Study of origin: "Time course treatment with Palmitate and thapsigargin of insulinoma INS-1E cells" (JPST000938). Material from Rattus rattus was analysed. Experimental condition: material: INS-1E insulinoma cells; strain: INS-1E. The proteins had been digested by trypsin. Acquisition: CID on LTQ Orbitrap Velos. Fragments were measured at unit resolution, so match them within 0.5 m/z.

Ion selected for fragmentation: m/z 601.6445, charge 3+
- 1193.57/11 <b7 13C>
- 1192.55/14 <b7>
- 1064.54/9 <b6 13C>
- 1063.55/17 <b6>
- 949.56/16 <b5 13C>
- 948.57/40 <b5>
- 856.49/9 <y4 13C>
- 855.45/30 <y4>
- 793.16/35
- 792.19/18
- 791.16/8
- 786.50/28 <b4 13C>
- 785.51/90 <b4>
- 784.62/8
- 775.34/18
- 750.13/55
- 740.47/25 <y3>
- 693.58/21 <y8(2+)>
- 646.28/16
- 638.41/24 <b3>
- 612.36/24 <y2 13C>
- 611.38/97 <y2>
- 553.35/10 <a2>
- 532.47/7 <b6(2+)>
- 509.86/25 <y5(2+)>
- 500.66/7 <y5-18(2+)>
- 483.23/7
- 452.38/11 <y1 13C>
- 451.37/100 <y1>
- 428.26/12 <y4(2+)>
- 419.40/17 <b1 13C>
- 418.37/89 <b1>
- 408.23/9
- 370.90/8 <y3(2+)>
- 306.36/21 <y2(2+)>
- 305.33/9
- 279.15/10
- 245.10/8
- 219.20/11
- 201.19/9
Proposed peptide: (itraq8)-IYGFYDEC(cam)K(itraq8) (very strong)
Error: -3.0 ppm | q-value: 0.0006 | Measured neutral mass: 1801.912 Da